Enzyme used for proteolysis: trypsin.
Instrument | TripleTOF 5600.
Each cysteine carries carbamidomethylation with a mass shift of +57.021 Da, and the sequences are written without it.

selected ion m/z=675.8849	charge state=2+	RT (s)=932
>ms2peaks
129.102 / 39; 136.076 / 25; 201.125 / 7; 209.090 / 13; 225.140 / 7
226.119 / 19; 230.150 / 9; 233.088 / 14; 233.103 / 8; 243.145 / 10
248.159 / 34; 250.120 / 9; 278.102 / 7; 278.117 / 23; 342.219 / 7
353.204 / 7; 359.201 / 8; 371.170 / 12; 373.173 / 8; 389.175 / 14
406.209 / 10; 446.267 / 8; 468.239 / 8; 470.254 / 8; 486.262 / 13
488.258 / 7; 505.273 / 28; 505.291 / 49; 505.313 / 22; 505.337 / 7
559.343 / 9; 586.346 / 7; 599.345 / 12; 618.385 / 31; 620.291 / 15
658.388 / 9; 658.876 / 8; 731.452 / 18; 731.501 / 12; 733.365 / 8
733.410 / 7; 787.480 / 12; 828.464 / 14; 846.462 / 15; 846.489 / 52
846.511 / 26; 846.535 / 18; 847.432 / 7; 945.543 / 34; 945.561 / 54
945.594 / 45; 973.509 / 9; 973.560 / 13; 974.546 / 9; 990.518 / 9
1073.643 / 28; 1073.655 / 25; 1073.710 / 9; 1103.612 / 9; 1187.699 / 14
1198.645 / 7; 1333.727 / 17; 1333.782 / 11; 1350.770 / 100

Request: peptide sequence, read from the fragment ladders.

At charge 2+, a precursor m/z of 675.8849 gives a neutral mass of 1349.755 Da.

y series, read from the C-terminus, beginning at water plus a proton (19.018):
y2 248.159: +229.141 = a gap that fits K + T (order open)
y? 505.291: +257.132 = a gap that fits A + W, or E + K, or R + T (order open)
y? 618.385: +113.094 = L/I
y? 731.452: +113.067 = L/I
y? 846.489: +115.037 = D
y? 945.561: +99.072 = V
y? 1073.655: +128.094 = K
y? 1187.699: +114.044 = N
Step from the final y ion to the whole peptide (MH+): 163.06 = Y

b fragments, read from the N-terminus, starting with one proton (1.007):
b2 278.117: +277.110 = a gap that fits N + Y (order open)
b3 406.209: +128.092 = K
b4 505.273: +99.064 = V
b? 846.462: +341.189 = a gap, left open
b? 990.518: +144.056 = a gap that fits G + S (order open)
b? 1103.612: +113.094 = L/I
Interval from the last b ion to the full peptide (MH+ less H2O): 229.14 = a gap that fits K + T (order open)

Result: YNKVDLL(144.056 Da)L(229.141 Da), incomplete where a mass is shown. Mass does not tell L from I, so L stands for either.

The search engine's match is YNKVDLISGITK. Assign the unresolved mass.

144.056: SG, 144.053 by calculation
229.141: TK, 229.143 by calculation
The whole peptide comes to 1349.755 Da, against 1349.755 measured.

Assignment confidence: 99%
Peak annotations:
mz,ion
129.102,y1-H2O
136.076,imm Y
230.150,y2-H2O
243.145,internal-NK
248.159,y2
250.120,a2
278.117,b2
389.175,b3-NH3
406.209,b3
488.258,b4-NH3
505.273,b4
505.291,y5
618.385,y6
731.452,y7
828.464,b7-H2O
846.462,b7
846.489,y8
945.561,y9
973.509,b9-NH3
990.518,b9
1073.655,y10
1103.612,b10
1187.699,y11